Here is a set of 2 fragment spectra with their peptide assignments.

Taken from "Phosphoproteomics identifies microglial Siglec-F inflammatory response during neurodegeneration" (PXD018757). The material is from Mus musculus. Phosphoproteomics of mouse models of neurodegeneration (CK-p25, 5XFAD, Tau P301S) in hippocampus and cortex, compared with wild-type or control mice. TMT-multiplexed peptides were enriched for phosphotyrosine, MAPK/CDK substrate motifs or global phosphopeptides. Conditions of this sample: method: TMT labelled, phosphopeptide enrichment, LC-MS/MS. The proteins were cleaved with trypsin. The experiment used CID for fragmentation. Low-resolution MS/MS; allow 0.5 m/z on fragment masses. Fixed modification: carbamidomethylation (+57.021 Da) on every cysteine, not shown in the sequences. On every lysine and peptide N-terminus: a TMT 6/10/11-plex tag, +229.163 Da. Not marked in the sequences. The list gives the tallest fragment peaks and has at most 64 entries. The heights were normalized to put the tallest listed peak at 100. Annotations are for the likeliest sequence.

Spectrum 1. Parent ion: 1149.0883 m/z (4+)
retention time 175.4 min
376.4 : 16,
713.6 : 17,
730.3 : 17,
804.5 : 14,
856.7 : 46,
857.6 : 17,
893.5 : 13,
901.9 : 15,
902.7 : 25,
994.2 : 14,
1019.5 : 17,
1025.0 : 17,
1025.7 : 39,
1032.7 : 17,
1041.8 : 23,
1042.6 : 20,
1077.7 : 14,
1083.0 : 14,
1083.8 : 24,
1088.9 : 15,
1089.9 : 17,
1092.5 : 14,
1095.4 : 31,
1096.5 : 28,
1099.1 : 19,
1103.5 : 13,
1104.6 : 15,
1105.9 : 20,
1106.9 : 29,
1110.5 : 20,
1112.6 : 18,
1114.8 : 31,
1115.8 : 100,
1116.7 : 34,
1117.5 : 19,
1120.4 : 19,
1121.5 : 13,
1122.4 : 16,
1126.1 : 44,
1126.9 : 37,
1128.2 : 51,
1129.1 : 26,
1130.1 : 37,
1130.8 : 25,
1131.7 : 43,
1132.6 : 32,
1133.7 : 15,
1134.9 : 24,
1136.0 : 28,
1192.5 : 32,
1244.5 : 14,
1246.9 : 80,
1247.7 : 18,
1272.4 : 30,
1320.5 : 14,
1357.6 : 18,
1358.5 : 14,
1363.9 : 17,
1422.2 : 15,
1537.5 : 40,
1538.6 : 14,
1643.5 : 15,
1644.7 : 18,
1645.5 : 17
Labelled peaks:
376.4  y1+
856.7  y5+
857.6  y5+ iso1
901.9  b10++
1019.5  y6+
1083.0  y16++
1095.4  b23+++
1192.5  b25+++
1246.9  b26+++
1272.4  b17++
1537.5  b21++
Rank 1: DEDKDKVGNIEYFGMGGYYGFPLQYYPYYGK, fairly high
Chemical formula: C206[13C]16H314N40[15N]4O59S
Source protein: Sodium/potassium-transporting ATPase subunit beta-1 (Atp1b1, P14094)
Location: 219-249
Residues the ladder does not order: D1-I10, E11-M15, Y18-F21, P22-L23, Q24-Y25, P27-G30

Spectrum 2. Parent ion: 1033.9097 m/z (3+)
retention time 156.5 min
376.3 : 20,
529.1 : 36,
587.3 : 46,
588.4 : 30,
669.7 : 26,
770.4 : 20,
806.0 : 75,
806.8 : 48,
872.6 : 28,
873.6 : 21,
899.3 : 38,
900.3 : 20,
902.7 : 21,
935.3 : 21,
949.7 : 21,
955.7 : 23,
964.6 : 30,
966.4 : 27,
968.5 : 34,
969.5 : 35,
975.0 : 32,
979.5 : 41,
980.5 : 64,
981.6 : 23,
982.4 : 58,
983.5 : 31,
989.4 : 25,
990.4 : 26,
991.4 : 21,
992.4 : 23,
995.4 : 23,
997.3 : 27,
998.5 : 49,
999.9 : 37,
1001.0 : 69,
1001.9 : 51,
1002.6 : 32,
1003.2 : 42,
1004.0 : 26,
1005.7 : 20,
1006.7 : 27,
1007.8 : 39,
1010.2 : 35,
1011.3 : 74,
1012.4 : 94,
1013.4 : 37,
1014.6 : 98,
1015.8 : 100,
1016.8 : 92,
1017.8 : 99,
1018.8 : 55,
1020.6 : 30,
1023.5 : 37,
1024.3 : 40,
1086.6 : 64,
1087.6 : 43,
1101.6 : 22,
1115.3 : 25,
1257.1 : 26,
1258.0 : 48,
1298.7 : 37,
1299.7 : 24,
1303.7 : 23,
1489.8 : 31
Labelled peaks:
529.1  b6++
587.3  y5+
669.7  b9++
806.0  b12++
872.6  y8+
899.3  b14++
949.7  b15++
999.9  b16++
1101.6  y10+
1257.1  b21++
1303.7  y12+
1489.8  y14+
Rank 1: VDKGVVPLAGTDGETTTQGLDGLLER, fairly high
Chemical formula: C128[13C]8H229N33[15N]2O46
Source protein: Fructose-bisphosphate aldolase C (Aldoc, P05063)
Location: 109-134
Residues the ladder does not order: V1-V6, P7-A9, G10-D12, G13-E14, T17-Q18, G19-D21, G22-R26